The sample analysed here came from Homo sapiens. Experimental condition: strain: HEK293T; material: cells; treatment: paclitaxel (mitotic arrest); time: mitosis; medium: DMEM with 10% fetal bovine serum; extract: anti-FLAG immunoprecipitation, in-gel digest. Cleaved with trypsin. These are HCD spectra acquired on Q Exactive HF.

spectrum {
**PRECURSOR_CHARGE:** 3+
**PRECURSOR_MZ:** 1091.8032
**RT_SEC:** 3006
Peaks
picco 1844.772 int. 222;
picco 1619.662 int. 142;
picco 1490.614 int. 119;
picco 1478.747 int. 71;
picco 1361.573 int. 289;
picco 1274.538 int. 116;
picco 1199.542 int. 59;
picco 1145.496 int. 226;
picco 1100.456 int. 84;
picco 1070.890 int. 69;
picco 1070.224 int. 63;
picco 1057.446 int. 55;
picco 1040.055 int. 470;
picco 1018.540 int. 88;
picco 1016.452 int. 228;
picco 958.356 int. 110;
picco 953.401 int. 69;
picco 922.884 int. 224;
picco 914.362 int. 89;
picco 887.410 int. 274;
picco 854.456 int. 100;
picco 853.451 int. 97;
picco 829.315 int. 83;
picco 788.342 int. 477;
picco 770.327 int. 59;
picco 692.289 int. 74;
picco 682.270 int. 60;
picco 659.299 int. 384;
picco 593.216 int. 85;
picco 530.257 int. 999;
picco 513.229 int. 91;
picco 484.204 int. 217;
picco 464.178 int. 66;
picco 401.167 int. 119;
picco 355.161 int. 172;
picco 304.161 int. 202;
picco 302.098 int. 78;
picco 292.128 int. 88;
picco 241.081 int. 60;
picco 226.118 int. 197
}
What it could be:
#1 YQD[Carbamidomethyl]EVFGGFVTEPQEESEEEVEEPEER (0.55)
#2 [Carbamidomethyl]-YQDEVFGGFVTEPQEESEEEVEEPEER (0.35)
Peak labels (first sequence): 530.257: y4; 788.342: y6; 659.299: y5; 1361.573: y11; 887.410: y7; 1016.452: y8; 1145.496: y9; 922.884: y15(2+); 1844.772: y15; 484.204: int. EPQE; 304.161: y2; 226.118: int. PQ; 355.161: int. EPQ; 1619.662: y13; 1490.614: y12; 401.167: int. D[Carbamidomethyl]EV; 1274.538: y10; 513.229: y4-NH3; 292.128: b2; 593.216: b4; 302.098: int. D[Carbamidomethyl]E; 692.289: b5; 953.401: b8; 464.178: b3; 770.327: y6-H2O; 1199.542: b10